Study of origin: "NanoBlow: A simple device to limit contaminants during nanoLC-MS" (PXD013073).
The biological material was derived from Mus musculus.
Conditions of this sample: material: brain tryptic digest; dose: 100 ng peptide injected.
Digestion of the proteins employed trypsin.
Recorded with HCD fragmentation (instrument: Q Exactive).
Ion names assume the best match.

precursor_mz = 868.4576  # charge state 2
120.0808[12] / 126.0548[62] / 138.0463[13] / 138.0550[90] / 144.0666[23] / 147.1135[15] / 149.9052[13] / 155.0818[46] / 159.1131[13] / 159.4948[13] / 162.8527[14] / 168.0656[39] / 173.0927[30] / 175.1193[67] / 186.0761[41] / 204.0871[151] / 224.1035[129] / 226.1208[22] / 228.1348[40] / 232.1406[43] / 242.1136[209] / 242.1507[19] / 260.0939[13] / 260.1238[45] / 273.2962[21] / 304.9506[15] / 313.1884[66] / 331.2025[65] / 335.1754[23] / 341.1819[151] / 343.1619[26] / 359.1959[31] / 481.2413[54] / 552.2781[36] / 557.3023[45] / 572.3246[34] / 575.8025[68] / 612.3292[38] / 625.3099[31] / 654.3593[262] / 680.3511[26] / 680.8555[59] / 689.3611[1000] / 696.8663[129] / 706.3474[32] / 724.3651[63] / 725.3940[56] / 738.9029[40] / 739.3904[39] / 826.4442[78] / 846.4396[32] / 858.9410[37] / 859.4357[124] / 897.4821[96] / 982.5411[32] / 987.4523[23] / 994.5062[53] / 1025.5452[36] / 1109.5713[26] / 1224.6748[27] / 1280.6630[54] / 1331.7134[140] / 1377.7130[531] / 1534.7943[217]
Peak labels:
- 155.0818: b2-H2O
- 173.0927: b2
- 175.1193: y1
- 232.1406: y2
- 242.1136: b3-H2O
- 260.1238: b3
- 341.1819: b4-H2O
- 359.1959: b4
- 481.2413: internal-PGPTQ
- 552.2781: internal-PGPTQA
- 557.3023: y5
- 612.3292: y12++
- 654.3593: y6
- 680.3511: y14-H2O++
- 680.8555: y14-NH3++
- 689.3611: y14++
- 725.3940: y7
- 738.9029: y15++
- 826.4442: y8
- 897.4821: y9
- 1025.5452: y10
- 1109.5713: y11-NH3
- 1280.6630: y13
- 1377.7130: y14
Leading candidate: ATSVPGPTQATAPPEVGR, probability 99%
Mods: none; Matched intensity: 60%; Source protein: Protein bassoon (Bsn, O88737); Location: 282-299; Neutral mass: 1734.901 Da; Order taken from the database: A1-T2, P7-T8, P14-V16